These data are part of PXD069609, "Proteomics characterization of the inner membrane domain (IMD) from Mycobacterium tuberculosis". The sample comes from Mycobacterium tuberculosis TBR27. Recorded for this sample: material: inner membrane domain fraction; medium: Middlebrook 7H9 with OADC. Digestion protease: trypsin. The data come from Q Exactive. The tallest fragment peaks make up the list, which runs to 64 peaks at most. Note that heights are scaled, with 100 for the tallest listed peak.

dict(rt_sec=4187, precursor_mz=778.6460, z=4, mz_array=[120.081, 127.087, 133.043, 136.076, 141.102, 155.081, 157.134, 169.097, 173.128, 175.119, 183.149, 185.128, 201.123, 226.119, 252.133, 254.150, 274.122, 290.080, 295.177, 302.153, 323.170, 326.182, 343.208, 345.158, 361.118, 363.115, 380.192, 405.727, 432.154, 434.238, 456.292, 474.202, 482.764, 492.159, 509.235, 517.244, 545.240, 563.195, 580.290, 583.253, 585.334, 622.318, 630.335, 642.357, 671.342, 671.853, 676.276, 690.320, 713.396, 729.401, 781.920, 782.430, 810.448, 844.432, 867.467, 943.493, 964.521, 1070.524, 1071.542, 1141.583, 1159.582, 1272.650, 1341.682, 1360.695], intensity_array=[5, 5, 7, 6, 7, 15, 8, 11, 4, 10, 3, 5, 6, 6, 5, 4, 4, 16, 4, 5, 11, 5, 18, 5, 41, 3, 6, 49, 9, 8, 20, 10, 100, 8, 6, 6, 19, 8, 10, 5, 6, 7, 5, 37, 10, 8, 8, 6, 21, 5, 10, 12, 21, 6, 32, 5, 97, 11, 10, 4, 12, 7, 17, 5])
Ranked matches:
  AIC[Carbamidomethyl]EAMPGPQIHVDVTDLSIPGPAGEIPAR, 0.99
Modified residues: carbamidomethylation on C3; Molecular formula: C135H219N37O43S2; Matched intensity: 77%; Bonds covered: 14 of 29; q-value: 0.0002; Protein: Carboxylic ester hydrolase LipN (lipN, P95125); Species: Mycobacterium tuberculosis; Observed mass: 3110.555 Da
Fragment ions: 175.119 -> y1 | 343.208 -> y3 | 456.292 -> y4 | 585.334 -> y5 | 642.357 -> y6 | 713.396 -> y7 | 810.448 -> y8 | 405.727 -> y8 2+ | 867.467 -> y9 | 434.238 -> y9 2+ | 964.521 -> y10 | 482.764 -> y10 2+ | 185.128 -> b2 | 345.158 -> b3 | 474.202 -> b4 | 545.240 -> b5 | 676.276 -> b6 | 326.182 -> y3-NH3 | 157.134 -> a2 | 517.244 -> a5 | 127.087 -> internal PG-CO | 141.102 -> internal PA-CO | 155.081 -> internal PG | 169.097 -> internal PA | 173.128 -> internal VT-CO | 201.123 -> internal VT | 226.119 -> internal PQ | 252.133 -> internal PGP | 274.122 -> internal IC[Carbamidomethyl] | 290.080 -> internal C[Carbamidomethyl]E | 323.170 -> internal PGPA | 361.118 -> internal C[Carbamidomethyl]EA | 380.192 -> internal PGPQ | 492.159 -> internal C[Carbamidomethyl]EAM | 509.235 -> internal PGPAGE | 630.335 -> internal PGPQIH | 133.043 -> imm. C(cam)